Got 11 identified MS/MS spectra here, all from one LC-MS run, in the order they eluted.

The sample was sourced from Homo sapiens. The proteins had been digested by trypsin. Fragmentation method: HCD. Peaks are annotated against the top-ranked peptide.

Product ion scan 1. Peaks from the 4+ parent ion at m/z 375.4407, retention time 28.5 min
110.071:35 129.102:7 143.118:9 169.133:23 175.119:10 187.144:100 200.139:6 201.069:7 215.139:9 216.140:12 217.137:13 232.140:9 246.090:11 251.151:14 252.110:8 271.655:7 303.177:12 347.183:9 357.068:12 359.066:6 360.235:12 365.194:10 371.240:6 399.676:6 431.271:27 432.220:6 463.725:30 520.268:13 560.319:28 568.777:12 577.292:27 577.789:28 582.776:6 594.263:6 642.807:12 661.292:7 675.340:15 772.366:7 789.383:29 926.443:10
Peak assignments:
y3 +GRK	360.235
y4 +A	431.271
y4²⁺	216.140
y5 +E	560.319
y6 +N[+0.9840]	675.340
y7 +N	789.383
y8 +H	926.443
y8²⁺	463.725
y9²⁺ +L	520.268
y9³⁺	347.183
y10²⁺ +N	577.292
y11²⁺ +M	642.807
b2 +TL	215.139
y1-H2O	129.102
y5-H2O²⁺	271.655
y7-NH3	772.366
y10-NH3²⁺	568.777
a2	187.144
int(MN)	246.090
int(LH)	251.151
int(HN)	252.110
int(NLH)	365.194
immonium H	110.071
y10²⁺ 13C	577.789
Assignment: TLMNLHNN[+0.9840]EAGRK
ID confidence: 0.95
Monoisotopic mass: 1497.7358 Da
Precursor mass error: -1.4 ppm
Protein match: Protein Wnt-7a (WNT7A, O00755)
Protein positions: 178-190
Order not shown by the fragments: T1-L2, G11-K13

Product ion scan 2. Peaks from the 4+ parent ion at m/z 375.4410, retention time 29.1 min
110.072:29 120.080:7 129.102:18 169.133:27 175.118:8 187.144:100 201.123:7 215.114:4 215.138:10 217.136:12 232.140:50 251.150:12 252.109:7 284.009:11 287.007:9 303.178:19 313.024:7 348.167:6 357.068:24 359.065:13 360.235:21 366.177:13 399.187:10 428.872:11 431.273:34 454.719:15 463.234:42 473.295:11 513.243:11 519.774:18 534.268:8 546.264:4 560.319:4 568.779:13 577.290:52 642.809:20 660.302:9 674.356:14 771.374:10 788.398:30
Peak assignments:
y3 +GRK	360.235
y4 +A	431.273
y5 +E	560.319
y6 +N	674.356
y7 +N	788.398
y8²⁺ +H	463.234
y9²⁺ +L	519.774
y10²⁺ +N[+0.9840]	577.290
y11²⁺ +M	642.809
y11³⁺	428.872
b2 +TL	215.138
y1-H2O	129.102
y7-NH3	771.374
y8-NH3²⁺	454.719
y10-NH3²⁺	568.779
a2	187.144
int(LH)	251.150
int(HN)	252.109
int(N[+0.9840]LH)	366.177
immonium H	110.072
Assignment: TLMN[+0.9840]LHNNEAGRK
ID confidence: 0.99
Monoisotopic mass: 1497.7358 Da
Precursor mass error: -0.6 ppm
Protein match: Protein Wnt-7a (WNT7A, O00755)
Protein positions: 178-190
Order not shown by the fragments: T1-L2, G11-K13

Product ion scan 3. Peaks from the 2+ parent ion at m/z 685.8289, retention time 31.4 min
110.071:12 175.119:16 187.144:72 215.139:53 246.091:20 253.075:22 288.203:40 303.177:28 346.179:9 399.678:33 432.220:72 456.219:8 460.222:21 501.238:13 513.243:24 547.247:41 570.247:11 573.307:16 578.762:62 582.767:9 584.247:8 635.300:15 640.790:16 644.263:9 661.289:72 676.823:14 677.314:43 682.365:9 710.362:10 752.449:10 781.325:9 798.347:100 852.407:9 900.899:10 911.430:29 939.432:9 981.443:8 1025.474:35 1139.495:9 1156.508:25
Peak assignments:
y1 +R	175.119
y3 +AG	303.177
y4 +E	432.220
y5 +N[+0.9840]	547.247
y6 +N	661.289
y7 +H	798.347
y7²⁺	399.678
y8 +L	911.430
y8²⁺	456.219
y9 +N	1025.474
y9²⁺	513.243
y10 +M	1156.508
y10²⁺	578.762
y11²⁺ +L	635.300
b2 +TL	215.139
b3 +M	346.179
b4 +N	460.222
b5 +L	573.307
b6 +H	710.362
b8 +NN[+0.9840]	939.432
y6-NH3	644.263
y7-NH3	781.325
y10-NH3²⁺	570.247
a2	187.144
a6	682.365
p-H2O²⁺	676.823
p-NH3²⁺	677.314
int(MN)	246.091
immonium H	110.071
Assignment: TLMNLHNN[+0.9840]EAGR
ID confidence: 0.99
Monoisotopic mass: 1369.6408 Da
Precursor mass error: +1.7 ppm
Protein match: Protein Wnt-7a (WNT7A, O00755)
Protein positions: 178-189
Order not shown by the fragments: A10-G11

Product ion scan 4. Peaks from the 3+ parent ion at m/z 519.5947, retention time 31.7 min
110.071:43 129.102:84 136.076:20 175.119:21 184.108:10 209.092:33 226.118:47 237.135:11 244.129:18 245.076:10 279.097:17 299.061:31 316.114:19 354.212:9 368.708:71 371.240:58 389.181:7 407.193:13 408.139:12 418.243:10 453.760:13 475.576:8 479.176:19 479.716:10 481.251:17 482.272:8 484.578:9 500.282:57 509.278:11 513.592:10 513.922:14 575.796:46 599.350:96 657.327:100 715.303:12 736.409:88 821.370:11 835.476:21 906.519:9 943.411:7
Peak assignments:
y1 +R	175.119
y3 +PV	371.240
y4 +E	500.282
y5 +V	599.350
y6 +H	736.409
y6²⁺	368.708
y7 +V	835.476
y7²⁺	418.243
y8 +A	906.519
y8²⁺	453.760
y10²⁺ +N[+0.9840]E	575.796
y11²⁺ +Y	657.327
y12³⁺ +K	481.251
b2 +DK	244.129
b3 +Y	407.193
b7	821.370
b8²⁺ +H	479.716
y3-NH3	354.212
y4-H2O	482.272
y9-H2O²⁺	509.278
b2-H2O	226.118
b3-H2O	389.181
p-H2O³⁺	513.592
p-NH3³⁺	513.922
int(VH)	237.135
int(N[+0.9840]E)	245.076
int(YN[+0.9840])	279.097
int(N[+0.9840]EA)	316.114
int(YN[+0.9840]E)	408.139
int(YN[+0.9840]EA)	479.176
immonium H	110.071
immonium Y	136.076
Assignment: DKYN[+0.9840]EAVHVEPVR
ID confidence: 0.99
Monoisotopic mass: 1555.7631 Da
Precursor mass error: -0.5 ppm
Protein match: Protein Wnt-7a (WNT7A, O00755)
Protein positions: 230-242
Order not shown by the fragments: N4-E5, P11-V12

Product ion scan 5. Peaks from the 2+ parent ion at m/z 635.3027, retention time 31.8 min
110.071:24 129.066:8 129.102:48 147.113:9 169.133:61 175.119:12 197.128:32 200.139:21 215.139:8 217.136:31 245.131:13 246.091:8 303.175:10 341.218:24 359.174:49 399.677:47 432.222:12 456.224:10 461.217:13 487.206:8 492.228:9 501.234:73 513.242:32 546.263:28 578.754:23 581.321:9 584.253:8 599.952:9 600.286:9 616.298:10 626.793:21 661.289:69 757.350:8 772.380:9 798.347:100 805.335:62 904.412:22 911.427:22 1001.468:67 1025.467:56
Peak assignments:
y1 +R	175.119
y3 +AG	303.175
y4 +E	432.222
y5 +N	546.263
y6 +N[+0.9840]	661.289
y7 +H	798.347
y7²⁺	399.677
y8 +L	911.427
y8²⁺	456.224
y9 +N	1025.467
y9²⁺	513.242
y10²⁺ +M	578.754
b2 +LM	245.131
b3 +N	359.174
a2	217.136
p-NH3²⁺	626.793
int(AG)	129.066
int(MN)	246.091
immonium H	110.071
Assignment: LMNLHN[+0.9840]NEAGR
ID confidence: 0.90
Other possibilities: LMNLHNN[+0.9840]EAGR (0.10)
The peaks do not settle the modification site.
Monoisotopic mass: 1268.5932 Da
Precursor mass error: -1.8 ppm
Order not shown by the fragments: A9-G10

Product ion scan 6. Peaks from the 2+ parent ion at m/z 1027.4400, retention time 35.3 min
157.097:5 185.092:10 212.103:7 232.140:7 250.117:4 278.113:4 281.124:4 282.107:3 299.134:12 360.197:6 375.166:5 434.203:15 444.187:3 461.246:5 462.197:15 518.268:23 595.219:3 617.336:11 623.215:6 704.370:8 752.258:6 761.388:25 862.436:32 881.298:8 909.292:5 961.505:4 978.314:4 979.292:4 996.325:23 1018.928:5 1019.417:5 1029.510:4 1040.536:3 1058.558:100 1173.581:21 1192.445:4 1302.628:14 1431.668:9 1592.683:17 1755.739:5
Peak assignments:
y2 +GR	232.140
y3 +Q	360.197
y4 +T	461.246
y5 +G	518.268
y6 +V	617.336
y7 +S	704.370
y8 +G	761.388
y9 +T	862.436
y10 +V	961.505
y11 +P	1058.558
y12 +D	1173.581
y13 +E	1302.628
y14 +E	1431.668
b2 +SP	185.092
b5 +N[+0.9840]YC[+57.0215]	623.215
b6 +E	752.258
b7 +E	881.298
b8 +D	996.325
b10 +PV	1192.445
b3-H2O	282.107
b8-H2O	978.314
b8-NH3	979.292
a2	157.097
a5	595.219
p-NH3²⁺	1018.928
Assignment: SPN[+0.9840]YC[+57.0215]EEDPVTGSVGTQGR
ID confidence: 0.99
Monoisotopic mass: 2052.8695 Da
Precursor mass error: -2.0 ppm
Protein match: Protein Wnt-7a (WNT7A, O00755)
Protein positions: 274-292
Order not shown by the fragments: S1-P2, N3-C5, G18-R19

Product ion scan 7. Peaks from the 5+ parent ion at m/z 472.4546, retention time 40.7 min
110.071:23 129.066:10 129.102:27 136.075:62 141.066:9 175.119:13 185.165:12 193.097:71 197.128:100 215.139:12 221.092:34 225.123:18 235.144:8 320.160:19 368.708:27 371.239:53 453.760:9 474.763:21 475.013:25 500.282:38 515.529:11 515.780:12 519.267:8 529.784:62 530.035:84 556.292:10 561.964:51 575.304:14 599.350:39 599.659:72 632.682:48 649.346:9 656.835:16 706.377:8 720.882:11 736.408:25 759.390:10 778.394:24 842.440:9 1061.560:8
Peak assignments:
y1 +R	175.119
y3 +PV	371.239
y4 +E	500.282
y5 +V	599.350
y6 +H	736.408
y6²⁺	368.708
y8²⁺ +AV	453.760
y10²⁺ +NE	575.304
y11²⁺ +Y	656.835
y12²⁺ +K	720.882
y13²⁺ +D	778.394
y13³⁺	519.267
y14²⁺ +K	842.440
y14³⁺	561.964
y15³⁺ +L	599.659
y16³⁺ +V	632.682
b2-H2O	225.123
a2	215.139
int(GY-CO)	193.097
int(PV)	197.128
int(GY)	221.092
int(GYV)	320.160
immonium H	110.071
immonium Y	136.075
Assignment: ELGYVLKDKYNEAVHVEPVR
ID confidence: 0.99
Monoisotopic mass: 2357.2379 Da
Precursor mass error: -0.6 ppm
Protein match: Protein Wnt-7a (WNT7A, O00755)
Protein positions: 223-242
Order not shown by the fragments: E1-Y4, N11-E12, A13-V14, P18-V19

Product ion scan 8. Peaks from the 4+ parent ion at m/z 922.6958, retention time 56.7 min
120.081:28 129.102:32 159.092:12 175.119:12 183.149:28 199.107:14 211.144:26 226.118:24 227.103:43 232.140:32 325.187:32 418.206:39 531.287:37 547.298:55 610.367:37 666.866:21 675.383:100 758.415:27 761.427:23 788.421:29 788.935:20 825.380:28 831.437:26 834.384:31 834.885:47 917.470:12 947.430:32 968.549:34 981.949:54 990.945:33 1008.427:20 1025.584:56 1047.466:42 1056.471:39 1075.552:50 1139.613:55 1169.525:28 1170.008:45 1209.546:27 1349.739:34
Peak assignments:
y1 +R	175.119
y2 +G	232.140
y4 +GE	418.206
y5 +L	531.287
y7 +NI	758.415
y9 +PI	968.549
y10 +G	1025.584
y11 +N	1139.613
y13 +PL	1349.739
y13²⁺	675.383
y15²⁺ +PE	788.421
b8	1008.427
b14²⁺	834.384
b16²⁺ +PE	947.430
b17²⁺ +S	990.945
b18²⁺ +M	1056.471
b20²⁺ +PE	1169.525
y13-NH3²⁺	666.866
b14-H2O²⁺	825.380
b17-H2O²⁺	981.949
b18-H2O²⁺	1047.466
b21-NH3²⁺	1209.546
int(PI-CO)	183.149
int(PE-CO)	199.107
int(PI)	211.144
int(PE)	227.103
int(PLN)	325.187
immonium F	120.081
b14²⁺ 13C	834.885
Assignment: MTEQHFPHPIQSFSPESMPEPLNGPINILGEGR picked at isotope +1
ID confidence: 0.90
Monoisotopic mass: 3685.7657 Da
Protein match: Phosphoribosylformylglycinamidine synthase (PFAS, O15067)
Protein positions: 149-181
Order not shown by the fragments: M1-H8, P9-S14, P15-E16, P19-E20, P21-L22, P25-I26, N27-I28, G30-E31

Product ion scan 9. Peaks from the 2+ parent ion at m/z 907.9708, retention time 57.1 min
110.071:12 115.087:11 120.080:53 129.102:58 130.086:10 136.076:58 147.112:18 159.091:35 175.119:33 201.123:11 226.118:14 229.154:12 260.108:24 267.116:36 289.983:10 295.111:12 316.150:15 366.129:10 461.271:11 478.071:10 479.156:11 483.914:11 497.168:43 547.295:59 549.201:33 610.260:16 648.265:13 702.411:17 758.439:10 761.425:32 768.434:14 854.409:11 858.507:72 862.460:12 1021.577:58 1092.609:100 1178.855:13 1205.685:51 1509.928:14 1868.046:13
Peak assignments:
y1 +K	147.112
y4 +NSL	461.271
y6 +LQ	702.411
y8 +GV	858.507
y9 +Y	1021.577
y10 +A	1092.609
y11 +I	1205.685
b2 +MY	295.111
b4 +SD	497.168
b5 +I	610.260
y1-H2O	129.102
y1-NH3	130.086
b4-H2O	479.156
a2	267.116
int(SL)	201.123
int(SDI)	316.150
int(YSD)	366.129
immonium Y	136.076
Assignment: MYSDIIAYGVLQNSLK
ID confidence: 0.99
Monoisotopic mass: 1813.9284 Da
Precursor mass error: -0.8 ppm
Protein match: Polypeptide N-acetylgalactosaminyltransferase 18 (GALNT18, Q6P9A2)
Protein positions: 463-478
Order not shown by the fragments: M1-Y2, S3-D4, G9-V10, L11-Q12, N13-L15

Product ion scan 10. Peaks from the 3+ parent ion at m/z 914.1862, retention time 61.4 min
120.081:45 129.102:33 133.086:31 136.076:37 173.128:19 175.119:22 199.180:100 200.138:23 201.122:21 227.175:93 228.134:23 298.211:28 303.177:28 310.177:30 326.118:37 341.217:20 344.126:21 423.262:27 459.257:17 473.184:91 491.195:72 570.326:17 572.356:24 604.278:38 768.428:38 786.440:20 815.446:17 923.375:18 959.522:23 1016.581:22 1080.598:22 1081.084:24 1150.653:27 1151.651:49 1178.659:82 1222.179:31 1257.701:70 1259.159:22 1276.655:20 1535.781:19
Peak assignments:
y1 +R	175.119
y5	572.356
y11	1276.655
y13 +MK	1535.781
y17²⁺	959.522
y19²⁺ +EL	1080.598
y21²⁺ +PV	1178.659
y22²⁺ +S	1222.179
y23²⁺ +A	1257.701
b2 +IL	227.175
b3 +A	298.211
y7-H2O	815.446
a2	199.180
int(LS-CO)	173.128
int(KA)	200.138
int(LS)	201.122
immonium F	120.081
Assignment: ILASPVELALVVMKDLSQNFPTKAR
ID confidence: 0.90
Monoisotopic mass: 2739.5357 Da
Precursor mass error: +0.4 ppm
Protein match: UDP-glucose:glycoprotein glucosyltransferase 1 (UGGT1, Q9NYU2)
Protein positions: 334-358
Order not shown by the fragments: P5-V6, E7-L8, A9-V12, M13-K14, D15-F20, P21-A24

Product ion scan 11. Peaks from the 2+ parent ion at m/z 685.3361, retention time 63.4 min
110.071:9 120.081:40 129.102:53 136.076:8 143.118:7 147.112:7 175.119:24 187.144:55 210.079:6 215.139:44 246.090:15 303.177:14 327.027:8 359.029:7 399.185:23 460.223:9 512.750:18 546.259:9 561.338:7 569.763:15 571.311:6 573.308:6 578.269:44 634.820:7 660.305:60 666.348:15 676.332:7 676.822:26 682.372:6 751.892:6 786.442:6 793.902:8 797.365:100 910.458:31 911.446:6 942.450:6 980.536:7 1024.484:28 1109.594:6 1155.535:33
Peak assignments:
y1 +R	175.119
y3 +AG	303.177
y5 +NE	546.259
y6 +N	660.305
y7 +H	797.365
y7²⁺	399.185
y8 +L	910.458
y9 +N	1024.484
y9²⁺	512.750
y10 +M	1155.535
y10²⁺	578.269
y11²⁺ +L	634.820
b2 +TL	215.139
b4 +MN	460.223
b5 +L	573.308
b10²⁺	569.763
a2	187.144
p-H2O²⁺	676.332
p-NH3²⁺	676.822
int(MN)	246.090
immonium H	110.071
Assignment: TLMNLHNNEAGR
ID confidence: 0.99
Monoisotopic mass: 1368.6568 Da
Precursor mass error: +0.6 ppm
Protein match: Protein Wnt-7a (WNT7A, O00755)
Protein positions: 178-189
Order not shown by the fragments: N8-E9